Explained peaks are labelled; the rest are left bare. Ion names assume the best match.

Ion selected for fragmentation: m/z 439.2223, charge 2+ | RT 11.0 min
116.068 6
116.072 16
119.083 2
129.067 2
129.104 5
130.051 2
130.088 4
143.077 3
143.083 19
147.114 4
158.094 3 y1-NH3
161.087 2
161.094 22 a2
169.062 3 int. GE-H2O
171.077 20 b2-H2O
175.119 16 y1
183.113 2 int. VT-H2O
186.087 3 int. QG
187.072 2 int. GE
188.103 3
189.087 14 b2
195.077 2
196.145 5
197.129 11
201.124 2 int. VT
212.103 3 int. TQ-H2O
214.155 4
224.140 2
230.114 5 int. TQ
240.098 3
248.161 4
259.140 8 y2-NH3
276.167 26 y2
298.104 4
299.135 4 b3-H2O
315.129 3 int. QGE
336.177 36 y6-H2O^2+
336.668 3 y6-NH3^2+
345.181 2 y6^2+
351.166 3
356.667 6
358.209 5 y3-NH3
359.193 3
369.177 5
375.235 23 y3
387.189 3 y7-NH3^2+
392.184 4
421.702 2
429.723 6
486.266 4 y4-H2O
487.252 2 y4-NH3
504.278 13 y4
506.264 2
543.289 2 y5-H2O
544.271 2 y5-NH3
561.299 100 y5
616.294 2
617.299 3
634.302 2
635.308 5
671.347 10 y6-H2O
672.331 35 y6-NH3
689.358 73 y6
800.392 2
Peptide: STQGEVTR (99%)
Modifications: none | Elemental formula: C34H60N12O15 | Intensity explained: 75% | Species: Homo sapiens | Residues the ladder does not order: S1-T2

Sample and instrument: The analysed material came from Homo sapiens. The protease used was trypsin. Precursor fragmentation: HCD.